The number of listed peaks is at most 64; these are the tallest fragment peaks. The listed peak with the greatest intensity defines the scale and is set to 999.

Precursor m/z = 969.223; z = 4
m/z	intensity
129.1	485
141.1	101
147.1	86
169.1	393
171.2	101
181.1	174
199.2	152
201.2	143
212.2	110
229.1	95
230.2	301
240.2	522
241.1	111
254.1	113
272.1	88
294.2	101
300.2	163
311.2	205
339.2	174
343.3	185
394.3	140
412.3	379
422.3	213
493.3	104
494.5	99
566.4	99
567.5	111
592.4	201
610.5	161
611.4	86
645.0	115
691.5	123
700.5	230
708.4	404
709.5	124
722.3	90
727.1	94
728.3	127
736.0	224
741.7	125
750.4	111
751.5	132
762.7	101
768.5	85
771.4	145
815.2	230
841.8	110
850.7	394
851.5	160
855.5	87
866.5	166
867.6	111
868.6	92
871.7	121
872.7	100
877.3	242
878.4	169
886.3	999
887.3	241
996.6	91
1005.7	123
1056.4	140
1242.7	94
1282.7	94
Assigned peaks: no ion series assigned
Rank 1: unknown
Precursor neutral mass: 3872.863 Da

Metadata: The sample is from Mus musculus. For these measurements the instrument was Orbitrap Fusion Lumos. The fragment scans are low resolution (about ±0.5 m/z).